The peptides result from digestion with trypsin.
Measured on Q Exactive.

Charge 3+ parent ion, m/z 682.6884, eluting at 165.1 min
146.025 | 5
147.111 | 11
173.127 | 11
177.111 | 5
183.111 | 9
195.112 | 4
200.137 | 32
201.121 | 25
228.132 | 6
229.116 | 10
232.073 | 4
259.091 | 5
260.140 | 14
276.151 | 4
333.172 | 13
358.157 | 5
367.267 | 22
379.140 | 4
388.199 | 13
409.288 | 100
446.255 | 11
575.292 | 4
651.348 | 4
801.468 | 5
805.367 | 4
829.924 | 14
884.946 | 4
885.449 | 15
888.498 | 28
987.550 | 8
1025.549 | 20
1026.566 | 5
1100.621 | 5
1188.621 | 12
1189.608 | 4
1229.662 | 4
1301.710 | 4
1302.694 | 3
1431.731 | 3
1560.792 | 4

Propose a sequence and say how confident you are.
MKQVEELYHSLLELGEK
ID confidence: 0.99

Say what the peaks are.
y1 (147.11); y2 (276.15); y3 (333.17); y4 (446.26); y5 (575.29); y7 (801.47); y8 (888.50); y9 (1025.55); y10 (1188.62); y11 (1301.71); y11++ (651.35); y14++ (829.92); b2 (260.14); b3 (388.20); y15-H2O++ (884.95); y15-NH3++ (885.45); int(VEE) (358.16)

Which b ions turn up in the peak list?
b2 and b3.

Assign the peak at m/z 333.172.
The peak at m/z 333.172 is assigned to y3, which represents the last 3 residues (GEK), charge 1+.